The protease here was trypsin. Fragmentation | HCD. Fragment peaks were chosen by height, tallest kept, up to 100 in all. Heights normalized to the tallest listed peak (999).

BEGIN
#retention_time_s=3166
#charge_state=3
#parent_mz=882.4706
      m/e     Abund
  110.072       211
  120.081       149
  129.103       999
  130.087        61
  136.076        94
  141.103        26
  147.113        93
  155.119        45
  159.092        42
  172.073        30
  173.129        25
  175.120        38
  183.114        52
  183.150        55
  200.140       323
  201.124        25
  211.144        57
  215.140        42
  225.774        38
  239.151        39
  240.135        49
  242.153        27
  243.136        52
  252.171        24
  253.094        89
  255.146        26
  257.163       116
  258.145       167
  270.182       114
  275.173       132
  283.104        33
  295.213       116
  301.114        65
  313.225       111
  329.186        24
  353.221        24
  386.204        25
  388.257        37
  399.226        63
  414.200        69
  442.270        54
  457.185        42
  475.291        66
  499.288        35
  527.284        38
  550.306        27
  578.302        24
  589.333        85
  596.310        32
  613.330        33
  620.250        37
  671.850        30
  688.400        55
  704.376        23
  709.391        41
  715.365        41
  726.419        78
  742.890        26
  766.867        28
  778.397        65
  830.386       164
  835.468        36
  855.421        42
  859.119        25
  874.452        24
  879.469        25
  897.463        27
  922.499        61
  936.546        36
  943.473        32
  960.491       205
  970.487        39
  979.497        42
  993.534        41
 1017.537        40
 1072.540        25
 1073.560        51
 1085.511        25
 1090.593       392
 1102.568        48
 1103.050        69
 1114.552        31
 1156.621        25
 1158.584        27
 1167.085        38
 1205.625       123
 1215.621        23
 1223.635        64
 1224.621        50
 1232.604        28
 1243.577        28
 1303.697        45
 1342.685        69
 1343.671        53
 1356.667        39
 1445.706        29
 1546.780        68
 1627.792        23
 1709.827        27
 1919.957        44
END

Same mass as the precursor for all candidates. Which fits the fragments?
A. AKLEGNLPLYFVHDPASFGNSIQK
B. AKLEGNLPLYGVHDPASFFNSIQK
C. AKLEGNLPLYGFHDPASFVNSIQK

(C)
Counting the matched b and y ions gives 21 for A, 23 for B and 33 for C.

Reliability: highly likely, 90%
Fragment annotation:
129.10  y1-H2O
1090.59  y10
200.14  b2
110.07  Imm-H
960.49  y17^2
258.15  y2-NH3
120.08  Imm-F
275.17  y2
1205.63  y11
257.16  y2-H2O
295.21  b3-H2O
313.23  b3
136.08  Imm-Y
147.11  y1
253.09  int. HD
589.33  y5
726.42  b7
1342.69  y12
414.20  int. LEGN
1546.78  y14
475.29  y4
778.40  b14^2
301.11  int. EGN
1223.64  y22^2
922.50  y8
130.09  y1-NH3
211.14  int. LP
183.15  int. LP-CO
688.40  y6
442.27  b4
243.14  int. LE
183.11  b2-NH3
1073.56  y10-NH3
1102.57  y20^2
1303.70  b12
1919.96  y17
979.50  b18^2
215.14  int. LE-CO
855.42  y15^2
457.19  int. GFHD
709.39  b7-NH3
993.53  y9
970.49  b18-H2O^2
1167.09  y21^2
388.26  y3
835.47  y7
936.55  b9
499.29  b5
613.33  b6
283.10  int. EGN-H2O
596.31  b6-NH3
671.85  y12^2
172.07  int. GN
897.46  b17-NH3^2
242.15  int. IQ
550.31  b10^2
1158.58  y21-NH3^2
1709.83  y15
1156.62  b11
173.13  int. SI-CO
201.12  int. SI
578.30  int. PLYGF